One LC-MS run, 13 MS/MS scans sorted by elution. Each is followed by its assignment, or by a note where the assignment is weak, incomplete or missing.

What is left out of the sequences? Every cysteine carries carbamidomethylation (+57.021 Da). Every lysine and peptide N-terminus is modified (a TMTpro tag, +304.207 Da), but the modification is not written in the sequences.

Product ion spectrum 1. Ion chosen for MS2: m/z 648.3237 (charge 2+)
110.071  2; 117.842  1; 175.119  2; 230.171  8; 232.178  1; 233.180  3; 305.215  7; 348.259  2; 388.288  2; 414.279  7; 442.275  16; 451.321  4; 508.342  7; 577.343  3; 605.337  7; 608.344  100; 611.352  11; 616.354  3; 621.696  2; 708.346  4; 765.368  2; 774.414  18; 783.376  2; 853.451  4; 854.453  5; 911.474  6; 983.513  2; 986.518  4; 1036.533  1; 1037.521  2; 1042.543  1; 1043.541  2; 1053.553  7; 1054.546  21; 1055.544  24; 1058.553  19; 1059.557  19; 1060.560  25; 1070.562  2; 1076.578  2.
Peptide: unidentified

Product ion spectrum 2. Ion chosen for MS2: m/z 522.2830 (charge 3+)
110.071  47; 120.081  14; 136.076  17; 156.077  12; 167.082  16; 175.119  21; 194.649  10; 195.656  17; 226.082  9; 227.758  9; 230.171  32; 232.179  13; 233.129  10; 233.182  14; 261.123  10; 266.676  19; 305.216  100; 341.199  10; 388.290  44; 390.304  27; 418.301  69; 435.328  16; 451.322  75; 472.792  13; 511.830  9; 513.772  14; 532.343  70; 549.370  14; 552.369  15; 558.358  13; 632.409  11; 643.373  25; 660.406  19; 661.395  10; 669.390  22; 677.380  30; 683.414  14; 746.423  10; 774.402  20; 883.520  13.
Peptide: not identified

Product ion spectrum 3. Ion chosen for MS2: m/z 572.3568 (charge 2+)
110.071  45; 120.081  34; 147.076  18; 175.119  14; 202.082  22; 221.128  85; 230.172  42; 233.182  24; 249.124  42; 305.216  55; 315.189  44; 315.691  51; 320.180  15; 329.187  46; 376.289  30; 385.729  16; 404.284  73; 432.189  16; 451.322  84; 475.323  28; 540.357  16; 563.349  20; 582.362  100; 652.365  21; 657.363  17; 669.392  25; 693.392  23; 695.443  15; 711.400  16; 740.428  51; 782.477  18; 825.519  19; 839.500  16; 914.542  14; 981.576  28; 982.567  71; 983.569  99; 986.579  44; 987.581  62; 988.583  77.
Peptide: no peptide assigned

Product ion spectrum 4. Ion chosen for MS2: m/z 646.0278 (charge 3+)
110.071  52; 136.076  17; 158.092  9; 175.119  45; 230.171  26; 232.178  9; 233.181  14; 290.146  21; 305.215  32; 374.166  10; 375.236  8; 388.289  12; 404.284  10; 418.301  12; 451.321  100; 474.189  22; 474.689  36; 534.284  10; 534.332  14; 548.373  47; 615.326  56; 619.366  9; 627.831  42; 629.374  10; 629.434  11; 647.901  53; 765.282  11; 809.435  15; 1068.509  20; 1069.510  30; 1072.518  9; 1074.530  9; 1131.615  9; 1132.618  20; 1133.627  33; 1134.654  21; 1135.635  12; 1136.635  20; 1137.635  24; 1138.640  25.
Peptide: unidentified

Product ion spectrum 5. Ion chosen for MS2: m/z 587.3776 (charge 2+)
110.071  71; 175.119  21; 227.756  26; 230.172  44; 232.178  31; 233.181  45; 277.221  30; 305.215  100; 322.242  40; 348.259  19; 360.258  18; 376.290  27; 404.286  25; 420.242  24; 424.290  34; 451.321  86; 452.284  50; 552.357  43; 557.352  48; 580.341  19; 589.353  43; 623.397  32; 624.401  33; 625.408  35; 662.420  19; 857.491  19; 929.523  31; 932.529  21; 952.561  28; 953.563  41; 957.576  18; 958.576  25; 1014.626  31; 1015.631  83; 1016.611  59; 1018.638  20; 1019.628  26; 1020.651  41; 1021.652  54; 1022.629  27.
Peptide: unidentified

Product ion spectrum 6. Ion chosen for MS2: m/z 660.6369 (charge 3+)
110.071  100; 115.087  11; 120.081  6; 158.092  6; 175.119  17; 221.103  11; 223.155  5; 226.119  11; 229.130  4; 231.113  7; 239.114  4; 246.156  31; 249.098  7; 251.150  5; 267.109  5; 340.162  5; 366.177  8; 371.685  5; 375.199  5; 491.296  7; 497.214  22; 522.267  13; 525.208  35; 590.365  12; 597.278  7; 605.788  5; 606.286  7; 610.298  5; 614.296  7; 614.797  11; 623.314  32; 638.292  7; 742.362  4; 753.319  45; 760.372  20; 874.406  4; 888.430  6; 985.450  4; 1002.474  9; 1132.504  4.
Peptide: no peptide assigned

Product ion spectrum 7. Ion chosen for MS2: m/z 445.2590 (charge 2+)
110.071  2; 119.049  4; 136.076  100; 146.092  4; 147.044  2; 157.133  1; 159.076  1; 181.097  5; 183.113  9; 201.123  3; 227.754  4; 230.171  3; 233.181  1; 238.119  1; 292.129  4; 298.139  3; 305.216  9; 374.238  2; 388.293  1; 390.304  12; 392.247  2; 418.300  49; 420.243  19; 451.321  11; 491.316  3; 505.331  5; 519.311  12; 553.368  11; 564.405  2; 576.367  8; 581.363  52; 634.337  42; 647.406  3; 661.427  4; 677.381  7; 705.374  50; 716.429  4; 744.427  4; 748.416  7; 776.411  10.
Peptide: not identified

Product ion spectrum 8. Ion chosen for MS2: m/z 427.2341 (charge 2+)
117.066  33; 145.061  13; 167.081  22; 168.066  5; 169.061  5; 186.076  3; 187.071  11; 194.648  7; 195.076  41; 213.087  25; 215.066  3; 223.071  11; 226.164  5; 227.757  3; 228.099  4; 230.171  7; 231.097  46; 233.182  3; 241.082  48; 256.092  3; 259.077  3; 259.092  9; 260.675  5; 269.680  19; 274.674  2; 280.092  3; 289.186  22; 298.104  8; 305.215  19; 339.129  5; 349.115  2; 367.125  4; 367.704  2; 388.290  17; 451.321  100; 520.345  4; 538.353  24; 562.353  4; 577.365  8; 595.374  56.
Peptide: not identified

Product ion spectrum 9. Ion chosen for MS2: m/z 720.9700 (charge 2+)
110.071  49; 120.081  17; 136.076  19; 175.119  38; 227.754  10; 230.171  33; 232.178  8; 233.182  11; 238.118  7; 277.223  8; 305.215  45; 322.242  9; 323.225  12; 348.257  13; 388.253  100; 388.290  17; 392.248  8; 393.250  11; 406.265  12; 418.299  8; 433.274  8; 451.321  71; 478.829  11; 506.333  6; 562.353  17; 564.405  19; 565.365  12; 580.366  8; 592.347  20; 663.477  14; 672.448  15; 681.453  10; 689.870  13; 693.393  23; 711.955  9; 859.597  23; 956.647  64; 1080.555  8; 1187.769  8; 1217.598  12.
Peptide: not identified

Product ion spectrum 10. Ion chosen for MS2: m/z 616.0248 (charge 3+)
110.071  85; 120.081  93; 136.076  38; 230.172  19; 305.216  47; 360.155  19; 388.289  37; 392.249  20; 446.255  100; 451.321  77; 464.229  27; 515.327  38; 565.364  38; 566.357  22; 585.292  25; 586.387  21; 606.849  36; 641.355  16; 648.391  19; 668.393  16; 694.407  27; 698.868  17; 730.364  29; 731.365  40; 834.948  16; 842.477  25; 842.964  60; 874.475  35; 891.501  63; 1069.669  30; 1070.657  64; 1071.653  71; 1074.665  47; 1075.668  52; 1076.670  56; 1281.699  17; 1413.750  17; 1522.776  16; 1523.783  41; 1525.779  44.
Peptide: RAPFDLFENK as its M+1 isotope (confidence 80%)
Peak labels: 451.321 = y1, 565.364 = y2, 694.407 = y3, 891.501 = b5, 446.255 = b5 2+, 515.327 = b2-NH3, 874.475 = b5-NH3, 360.155 = internal-PFD, 120.081 = imm(F), 305.216 = cleaved tag

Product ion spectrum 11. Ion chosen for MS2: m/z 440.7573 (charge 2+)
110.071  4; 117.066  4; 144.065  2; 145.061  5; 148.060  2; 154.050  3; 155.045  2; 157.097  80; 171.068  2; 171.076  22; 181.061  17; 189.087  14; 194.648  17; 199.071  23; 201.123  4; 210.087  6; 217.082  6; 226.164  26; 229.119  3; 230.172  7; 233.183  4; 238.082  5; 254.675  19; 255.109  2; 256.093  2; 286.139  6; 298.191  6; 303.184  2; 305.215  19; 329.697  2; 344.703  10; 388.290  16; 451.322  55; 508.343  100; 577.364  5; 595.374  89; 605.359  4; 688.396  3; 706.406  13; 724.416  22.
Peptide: no peptide assigned

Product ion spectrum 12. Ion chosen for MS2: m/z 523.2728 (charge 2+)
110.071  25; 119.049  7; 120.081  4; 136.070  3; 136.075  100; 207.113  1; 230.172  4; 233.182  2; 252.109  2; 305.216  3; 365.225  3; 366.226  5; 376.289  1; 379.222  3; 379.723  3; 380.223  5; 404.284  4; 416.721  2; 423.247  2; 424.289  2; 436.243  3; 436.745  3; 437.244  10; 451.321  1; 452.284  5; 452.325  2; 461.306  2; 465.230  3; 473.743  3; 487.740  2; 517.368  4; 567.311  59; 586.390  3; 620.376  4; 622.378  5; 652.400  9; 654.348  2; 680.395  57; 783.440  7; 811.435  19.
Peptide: unassigned

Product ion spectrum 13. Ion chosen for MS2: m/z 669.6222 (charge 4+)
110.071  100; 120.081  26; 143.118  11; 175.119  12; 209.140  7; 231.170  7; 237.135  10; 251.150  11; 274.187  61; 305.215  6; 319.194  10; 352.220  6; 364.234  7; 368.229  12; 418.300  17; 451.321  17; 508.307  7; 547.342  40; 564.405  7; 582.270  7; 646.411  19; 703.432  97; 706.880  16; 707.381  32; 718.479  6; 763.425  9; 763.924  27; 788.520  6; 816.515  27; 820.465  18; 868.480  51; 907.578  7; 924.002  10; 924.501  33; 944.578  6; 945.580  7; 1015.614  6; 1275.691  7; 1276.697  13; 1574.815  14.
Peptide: none found

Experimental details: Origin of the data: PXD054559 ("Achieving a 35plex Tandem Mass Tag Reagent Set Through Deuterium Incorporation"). The sample material stems from Homo sapiens. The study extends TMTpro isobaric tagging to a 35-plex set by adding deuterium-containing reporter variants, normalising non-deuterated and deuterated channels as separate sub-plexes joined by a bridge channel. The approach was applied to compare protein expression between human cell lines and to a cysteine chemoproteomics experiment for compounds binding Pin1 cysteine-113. Recorded for this sample: material: cells. Cleaved with trypsin. Fragmentation: HCD.